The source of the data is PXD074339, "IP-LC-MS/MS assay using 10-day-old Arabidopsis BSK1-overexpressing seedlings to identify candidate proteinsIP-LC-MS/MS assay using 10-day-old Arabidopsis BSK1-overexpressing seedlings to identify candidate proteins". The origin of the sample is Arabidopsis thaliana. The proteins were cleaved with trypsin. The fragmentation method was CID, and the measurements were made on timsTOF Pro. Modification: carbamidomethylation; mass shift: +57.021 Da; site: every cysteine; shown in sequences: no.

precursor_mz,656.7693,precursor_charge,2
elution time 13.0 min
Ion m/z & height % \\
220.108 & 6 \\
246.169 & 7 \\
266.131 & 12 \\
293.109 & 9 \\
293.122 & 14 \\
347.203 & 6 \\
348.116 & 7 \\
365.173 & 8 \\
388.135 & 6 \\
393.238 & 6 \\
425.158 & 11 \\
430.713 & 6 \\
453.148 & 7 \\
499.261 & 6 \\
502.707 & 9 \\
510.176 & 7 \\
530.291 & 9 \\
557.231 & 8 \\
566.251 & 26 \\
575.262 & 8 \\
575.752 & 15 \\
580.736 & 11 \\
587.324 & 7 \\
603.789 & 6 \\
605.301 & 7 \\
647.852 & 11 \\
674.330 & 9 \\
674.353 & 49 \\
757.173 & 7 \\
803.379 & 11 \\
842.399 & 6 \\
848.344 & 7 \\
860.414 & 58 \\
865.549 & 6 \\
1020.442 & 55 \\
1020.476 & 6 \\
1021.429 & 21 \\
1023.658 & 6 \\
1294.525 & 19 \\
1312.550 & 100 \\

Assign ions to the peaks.
293.109 = b2; 425.158 = a3; 430.713 = y8^2; 453.148 = b3; 510.176 = b4; 530.291 = y4; 566.251 = y10-18^2; 674.330 = y6; 803.379 = y7; 842.399 = y8-18; 860.414 = y8; 1020.442 = y9; 1312.550 = precursor

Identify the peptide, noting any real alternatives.
YECGESGHFAR
Certainty: firm, 99%
Not ruled out: nothing close